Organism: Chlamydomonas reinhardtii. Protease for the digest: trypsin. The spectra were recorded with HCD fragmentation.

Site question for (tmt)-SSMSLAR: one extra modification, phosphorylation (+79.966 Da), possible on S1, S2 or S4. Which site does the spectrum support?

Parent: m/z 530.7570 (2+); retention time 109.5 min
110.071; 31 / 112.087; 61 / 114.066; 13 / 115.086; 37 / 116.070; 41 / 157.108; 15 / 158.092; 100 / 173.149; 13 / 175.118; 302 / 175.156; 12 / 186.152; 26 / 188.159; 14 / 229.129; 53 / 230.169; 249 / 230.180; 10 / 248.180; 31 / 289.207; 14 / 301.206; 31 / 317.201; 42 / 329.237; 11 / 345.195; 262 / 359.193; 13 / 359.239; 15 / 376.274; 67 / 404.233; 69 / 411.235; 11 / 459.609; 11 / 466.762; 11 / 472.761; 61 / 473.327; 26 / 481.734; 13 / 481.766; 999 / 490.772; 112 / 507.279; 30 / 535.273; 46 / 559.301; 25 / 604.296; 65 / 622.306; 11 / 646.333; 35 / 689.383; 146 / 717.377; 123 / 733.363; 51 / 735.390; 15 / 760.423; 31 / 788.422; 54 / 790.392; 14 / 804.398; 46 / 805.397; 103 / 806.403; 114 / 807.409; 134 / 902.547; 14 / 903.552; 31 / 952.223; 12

S4, not S2, is consistent with b(2) at 404.233 and b(3) at 535.273. The site that agrees with b(1) at 317.201, b(2) at 404.233 and b(3) at 535.273 is S4 and not S1. The modified residue is S4: (tmt)-SSMS(ph)LAR.

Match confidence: confident
Annotated peaks: 112.087 is imm R-NH3 | 157.108 is y(1)-H2O | 158.092 is y(1)-NH3 | 175.118 is y(1) | 229.129 is y(2)-NH3 | 230.169 is cleaved tag | 289.207 is a(1) | 317.201 is b(1) | 359.239 is y(3) | 404.233 is b(2) | 481.766 is prec-H3PO4++ | 507.279 is a(3) | 535.273 is b(3) | 559.301 is y(5)-H3PO4 | 604.296 is b(4)-H3PO4 | 646.333 is y(6)-H3PO4 | 717.377 is b(5)-H3PO4 | 788.422 is b(6)-H3PO4